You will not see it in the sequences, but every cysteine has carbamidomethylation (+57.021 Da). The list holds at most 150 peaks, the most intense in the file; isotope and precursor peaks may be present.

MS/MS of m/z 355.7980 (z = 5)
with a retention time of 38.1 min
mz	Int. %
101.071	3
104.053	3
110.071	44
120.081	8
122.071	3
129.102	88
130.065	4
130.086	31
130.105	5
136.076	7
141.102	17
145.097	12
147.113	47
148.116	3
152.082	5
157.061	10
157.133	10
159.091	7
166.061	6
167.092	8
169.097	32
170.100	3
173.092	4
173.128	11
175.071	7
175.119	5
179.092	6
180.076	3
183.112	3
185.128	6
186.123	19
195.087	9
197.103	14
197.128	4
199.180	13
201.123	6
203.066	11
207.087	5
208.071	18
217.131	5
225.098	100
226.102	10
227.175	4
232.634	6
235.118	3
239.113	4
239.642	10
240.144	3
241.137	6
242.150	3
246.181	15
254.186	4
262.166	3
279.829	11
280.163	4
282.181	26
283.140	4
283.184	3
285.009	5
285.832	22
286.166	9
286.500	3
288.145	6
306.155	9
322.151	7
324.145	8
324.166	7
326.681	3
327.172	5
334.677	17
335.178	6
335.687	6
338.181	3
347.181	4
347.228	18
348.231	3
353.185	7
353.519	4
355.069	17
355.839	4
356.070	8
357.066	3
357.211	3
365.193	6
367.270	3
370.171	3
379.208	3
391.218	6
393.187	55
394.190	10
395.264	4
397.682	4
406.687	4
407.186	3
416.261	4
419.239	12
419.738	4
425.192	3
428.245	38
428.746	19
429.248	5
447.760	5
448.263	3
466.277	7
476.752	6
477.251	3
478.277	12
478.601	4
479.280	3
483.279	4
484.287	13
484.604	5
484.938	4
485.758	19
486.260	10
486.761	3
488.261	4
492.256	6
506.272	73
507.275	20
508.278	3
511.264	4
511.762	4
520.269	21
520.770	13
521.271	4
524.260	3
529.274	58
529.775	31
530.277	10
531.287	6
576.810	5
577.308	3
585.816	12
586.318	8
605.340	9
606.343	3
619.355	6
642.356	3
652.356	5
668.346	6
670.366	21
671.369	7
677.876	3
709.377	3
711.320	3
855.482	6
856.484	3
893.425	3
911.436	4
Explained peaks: y1 +K 147.113; y2 +V 246.181; y3 +T 347.228; y4 +H 484.287; y5 +W 670.366; y5^2+ 335.687; y7 +GK 855.482; y7^2+ 428.245; y7^3+ 285.832; y8^2+ +D 485.758; y9^2+ +S 529.274; y9^3+ 353.185; y10^2+ +L 585.816; y11^2+ +L 642.356; y12^2+ +A 677.876; y13^3+ +P 484.604; b3 +VSH 324.166; b5 +PA 492.256; b6 +L 605.340; y1-18 129.102; y1-17 130.086; y4-18 466.277; y5-18 652.356; y5-18^2+ 326.681; y5-17^2+ 327.172; y6-17^2+ 391.218; y7-18^2+ 419.239; y8-18^2+ 476.752; y9-18^2+ 520.269; y10-18^2+ 576.810; b2-18 169.097; b3-18 306.155; internal PAL 282.181; internal SHP 322.151; internal HTV 338.181; internal SHPA 393.187; internal PALL 395.264; internal WHT 425.192; internal WHTV 524.260; imm. H 110.071; imm. W 159.091; y1-18 isotope 130.105; y1 isotope 148.116; b2-18 isotope 170.100; internal PAL isotope 283.184; y7^3+ isotope 286.166; y7^3+ 2nd isotope 286.500; y3 isotope 348.231; y9^3+ isotope 353.519; internal SHPA isotope 394.190; y7-18^2+ isotope 419.738; y7^2+ isotope 428.746; y7^2+ 2nd isotope 429.248; y8-18^2+ isotope 477.251; y13^3+ isotope 484.938; y8^2+ isotope 486.260; y8^2+ 2nd isotope 486.761; y9-18^2+ isotope 520.770; y9-18^2+ 2nd isotope 521.271; y9^2+ isotope 529.775; y9^2+ 2nd isotope 530.277; y10-18^2+ isotope 577.308; y10^2+ isotope 586.318; b6 isotope 606.343; y5 isotope 671.369; y7 isotope 856.484
Candidate: VSHPALLSDGKWHTVK
Match confidence: 99%
Mods: none
Calculated monoisotopic mass: 1773.9526 Da
Mass error: +0.6 ppm
Intensity explained: 55%
Backbone bonds with an ion: 12 of 15
Protein: Laminin subunit alpha-1 (LAMA1, P25391)
Position in protein: 2786-2801
Measured neutral mass: 1773.954 Da

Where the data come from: Source species: Homo sapiens. Sample details: method: strong cation exchange fractionation; extract: strong cation exchange peptide fraction; fraction: SCX fraction X. The peptides result from digestion with trypsin. Fragmentation technique: HCD.